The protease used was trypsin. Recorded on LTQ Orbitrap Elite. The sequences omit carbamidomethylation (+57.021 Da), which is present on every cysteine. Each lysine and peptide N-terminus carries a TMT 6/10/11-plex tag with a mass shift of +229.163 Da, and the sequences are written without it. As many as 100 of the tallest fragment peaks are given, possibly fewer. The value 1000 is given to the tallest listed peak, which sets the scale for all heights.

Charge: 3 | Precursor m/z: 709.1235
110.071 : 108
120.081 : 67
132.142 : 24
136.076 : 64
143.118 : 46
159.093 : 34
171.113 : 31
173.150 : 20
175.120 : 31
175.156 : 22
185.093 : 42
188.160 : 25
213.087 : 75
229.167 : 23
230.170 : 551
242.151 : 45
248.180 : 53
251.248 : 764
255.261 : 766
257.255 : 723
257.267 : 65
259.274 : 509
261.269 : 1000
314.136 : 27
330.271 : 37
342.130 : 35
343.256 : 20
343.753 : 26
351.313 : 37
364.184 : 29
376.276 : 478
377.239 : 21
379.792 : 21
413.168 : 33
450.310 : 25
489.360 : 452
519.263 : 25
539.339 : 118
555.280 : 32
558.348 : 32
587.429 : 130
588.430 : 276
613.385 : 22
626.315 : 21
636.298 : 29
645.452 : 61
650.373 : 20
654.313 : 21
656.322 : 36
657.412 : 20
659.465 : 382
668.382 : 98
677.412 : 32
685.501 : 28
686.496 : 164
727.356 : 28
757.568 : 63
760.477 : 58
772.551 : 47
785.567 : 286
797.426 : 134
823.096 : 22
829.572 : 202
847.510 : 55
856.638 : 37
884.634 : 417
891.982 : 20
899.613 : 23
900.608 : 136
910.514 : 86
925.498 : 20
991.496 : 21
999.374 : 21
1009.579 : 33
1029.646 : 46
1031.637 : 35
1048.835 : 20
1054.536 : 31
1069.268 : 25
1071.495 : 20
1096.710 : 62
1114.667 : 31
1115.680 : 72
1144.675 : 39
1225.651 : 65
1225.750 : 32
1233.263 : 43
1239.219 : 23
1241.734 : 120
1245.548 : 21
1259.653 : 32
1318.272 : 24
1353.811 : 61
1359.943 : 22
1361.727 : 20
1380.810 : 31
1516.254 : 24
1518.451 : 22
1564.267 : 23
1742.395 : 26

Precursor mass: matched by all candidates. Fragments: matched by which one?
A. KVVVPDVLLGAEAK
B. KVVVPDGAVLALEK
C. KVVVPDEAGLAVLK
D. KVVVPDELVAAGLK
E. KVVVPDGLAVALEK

KVVVPDEAGLAVLK, candidate C.

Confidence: 99%
Ions assigned: 230.17: whole tag, 242.15: internal AGL, 342.13: internal PDE, 343.75: b2 2+, 376.28: y1, 413.17: internal PDEA, 489.36: y2, 587.43: b1, 588.43: y3, 613.39: b7 2+, 659.47: y4, 677.41: b9 2+, 686.50: b2, 757.57: a3, 772.55: y5, 785.57: b3, 829.57: y6, 856.64: a4, 884.63: b4, 900.61: y7, 1029.65: y8, 1096.71: b6, 1144.68: y9, 1225.75: b7, 1241.73: y10, 1353.81: b9